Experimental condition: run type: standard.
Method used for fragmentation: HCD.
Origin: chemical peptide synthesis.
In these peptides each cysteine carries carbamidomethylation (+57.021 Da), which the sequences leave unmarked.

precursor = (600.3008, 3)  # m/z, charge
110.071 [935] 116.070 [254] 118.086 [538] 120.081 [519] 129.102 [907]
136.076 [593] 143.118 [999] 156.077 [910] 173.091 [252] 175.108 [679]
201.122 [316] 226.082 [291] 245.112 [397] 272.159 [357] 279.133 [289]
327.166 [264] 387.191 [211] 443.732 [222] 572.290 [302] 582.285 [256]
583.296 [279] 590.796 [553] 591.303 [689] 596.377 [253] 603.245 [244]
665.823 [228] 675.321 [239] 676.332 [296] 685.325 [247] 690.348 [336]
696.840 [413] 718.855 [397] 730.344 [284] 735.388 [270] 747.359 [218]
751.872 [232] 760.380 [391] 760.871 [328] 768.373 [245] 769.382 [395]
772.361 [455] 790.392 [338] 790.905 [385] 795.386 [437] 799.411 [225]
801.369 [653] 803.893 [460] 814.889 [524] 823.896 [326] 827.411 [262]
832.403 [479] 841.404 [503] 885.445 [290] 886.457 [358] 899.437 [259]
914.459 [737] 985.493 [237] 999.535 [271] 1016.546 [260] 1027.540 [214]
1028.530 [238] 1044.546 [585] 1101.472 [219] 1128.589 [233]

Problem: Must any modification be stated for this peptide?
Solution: Modifications to report: none.

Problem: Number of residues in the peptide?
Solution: Its length is 17 residues.

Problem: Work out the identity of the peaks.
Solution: y1+ +V at 118.086; y2+ +G at 175.108; y8+ at 772.361; y9+ +L at 885.445; y15++ at 814.889; b7+ at 801.369; b8+ +I at 914.459; b9+ +L at 1027.540; b10+ +T at 1128.589; b12++ +HN at 690.348; b13++ +G at 718.855; b14++ +T at 769.382; b16++ +SG at 841.404; b14-H2O++ at 760.380; b14-NH3++ at 760.871; b15-H2O++ at 803.893; b16-H2O++ at 832.403; a2+ at 143.118; a8+ at 886.457; Imm-H at 110.071

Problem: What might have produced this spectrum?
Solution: GICQRDAILTHNGTSGV
P(correct): 99%

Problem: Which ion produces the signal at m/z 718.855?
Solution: m/z 718.855 represents b13++, namely the first 13 residues (GICQRDAILTHNG), charge 2+.

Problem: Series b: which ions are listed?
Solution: b7, b8, b9, b10, b12, b13, b14 and b16.